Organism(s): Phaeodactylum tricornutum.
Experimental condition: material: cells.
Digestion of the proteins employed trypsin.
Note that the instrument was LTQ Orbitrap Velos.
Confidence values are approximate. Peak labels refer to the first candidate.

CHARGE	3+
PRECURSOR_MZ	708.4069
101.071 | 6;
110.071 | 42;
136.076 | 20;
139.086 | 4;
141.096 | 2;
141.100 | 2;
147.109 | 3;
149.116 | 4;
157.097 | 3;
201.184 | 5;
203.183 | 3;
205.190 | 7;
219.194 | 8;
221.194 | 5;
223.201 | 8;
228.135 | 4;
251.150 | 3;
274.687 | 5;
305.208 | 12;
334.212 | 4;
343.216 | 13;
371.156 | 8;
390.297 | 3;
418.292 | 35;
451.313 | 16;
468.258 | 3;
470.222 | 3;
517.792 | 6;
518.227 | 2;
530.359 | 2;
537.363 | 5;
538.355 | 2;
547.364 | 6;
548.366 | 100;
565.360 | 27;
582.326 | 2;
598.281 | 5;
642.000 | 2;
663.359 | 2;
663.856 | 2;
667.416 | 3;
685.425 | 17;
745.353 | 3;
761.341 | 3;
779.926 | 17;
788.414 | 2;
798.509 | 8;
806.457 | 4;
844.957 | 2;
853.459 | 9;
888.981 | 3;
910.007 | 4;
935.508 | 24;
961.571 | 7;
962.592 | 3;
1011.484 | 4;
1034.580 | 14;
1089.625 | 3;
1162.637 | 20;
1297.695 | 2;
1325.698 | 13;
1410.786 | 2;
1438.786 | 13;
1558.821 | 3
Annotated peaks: {"451.313": "y1 +K(itraq8)", "548.366": "y2 +P", "274.687": "y2²⁺", "685.425": "y3 +H", "343.216": "y3²⁺", "798.509": "y4 +L", "961.571": "y5 +Y", "1089.625": "y6 +Q", "779.926": "y11²⁺", "853.459": "y12²⁺ +F", "418.292": "b1 +(itraq8)-I", "565.360": "b2 +F", "806.457": "b5 +PSG", "935.508": "b6 +E", "1034.580": "b7 +V", "1162.637": "b8 +Q", "1325.698": "b9 +Y", "1438.786": "b10 +L", "788.414": "b11²⁺ +H", "530.359": "y2-H2O", "667.416": "y3-H2O", "1558.821": "b11-NH3", "390.297": "a1", "537.363": "a2", "1297.695": "a9", "1410.786": "a10", "228.135": "VQ internal", "251.150": "LH internal", "371.156": "PSGE internal", "470.222": "PSGEV internal", "598.281": "PSGEVQ internal", "101.071": "Q immonium", "110.071": "H immonium", "136.076": "Y immonium", "305.208": "intact tag"}
Rank 1: (itraq8)-IFPSGEVQYLHPK(itraq8), 99%
PTMs: an iTRAQ 8-plex tag on the N-terminus and an iTRAQ 8-plex tag on K13
Formula: C86[13C]14H155N23[15N]2O25
Monoisotopic mass: 2122.2036 Da
Bond coverage: 10 of 12
Protein: Photosystem I reaction center subunit II (psaD, A0A6B9XSC4)
Position in protein: 86-98
Order taken from the database: P3-G5